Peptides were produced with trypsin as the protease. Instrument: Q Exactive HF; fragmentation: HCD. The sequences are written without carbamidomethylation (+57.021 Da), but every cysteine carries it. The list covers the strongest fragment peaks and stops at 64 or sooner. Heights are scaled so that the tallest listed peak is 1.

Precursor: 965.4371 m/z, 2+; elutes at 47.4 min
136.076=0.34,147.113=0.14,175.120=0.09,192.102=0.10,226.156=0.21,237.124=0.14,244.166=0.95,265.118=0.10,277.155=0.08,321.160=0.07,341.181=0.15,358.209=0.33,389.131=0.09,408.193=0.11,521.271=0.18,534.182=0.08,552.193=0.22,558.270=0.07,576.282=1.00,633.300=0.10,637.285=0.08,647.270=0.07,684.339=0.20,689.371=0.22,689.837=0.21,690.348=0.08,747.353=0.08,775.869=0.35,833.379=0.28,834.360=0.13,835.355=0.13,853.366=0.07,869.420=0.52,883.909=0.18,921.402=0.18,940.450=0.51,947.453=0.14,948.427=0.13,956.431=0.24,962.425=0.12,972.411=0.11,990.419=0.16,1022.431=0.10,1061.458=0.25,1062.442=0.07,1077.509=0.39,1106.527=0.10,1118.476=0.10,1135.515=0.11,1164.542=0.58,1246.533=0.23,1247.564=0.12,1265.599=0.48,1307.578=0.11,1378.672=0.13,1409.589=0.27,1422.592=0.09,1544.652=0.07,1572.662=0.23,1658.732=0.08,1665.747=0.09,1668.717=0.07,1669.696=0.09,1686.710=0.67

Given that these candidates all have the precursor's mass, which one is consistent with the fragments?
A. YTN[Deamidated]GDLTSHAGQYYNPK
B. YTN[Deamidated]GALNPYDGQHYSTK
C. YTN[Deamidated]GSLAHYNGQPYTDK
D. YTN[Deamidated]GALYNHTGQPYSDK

Candidate A.

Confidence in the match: 99%
Peak annotations: imm Y 136.08, y1+ 147.11, y2-H2O+ 226.16, a2+ 237.12, y2+ 244.17, b2+ 265.12, y3-NH3+ 341.18, y3+ 358.21, internal TN[Deamidated]GD 389.13, y4+ 521.27, b5-H2O+ 534.18, b5+ 552.19, y11++ 633.30, b6-H2O+ 647.27, y5+ 684.34, y12++ 689.84, y13++ 747.35, y14++ 775.87, y15++ 833.38, b8-H2O+ 835.36, b8+ 853.37, y7+ 869.42, y16++ 883.91, y8+ 940.45, precursor-H2O++ 956.43, a9+ 962.43, b9-H2O+ 972.41, b9+ 990.42, b10+ 1061.46, y9+ 1077.51, b11+ 1118.48, y10+ 1164.54, b12+ 1246.53, y11-H2O+ 1247.56, y11+ 1265.60, y12+ 1378.67, b13+ 1409.59, b14+ 1572.66, y15+ 1665.75, b15-H2O+ 1668.72, b15-NH3+ 1669.70, b15+ 1686.71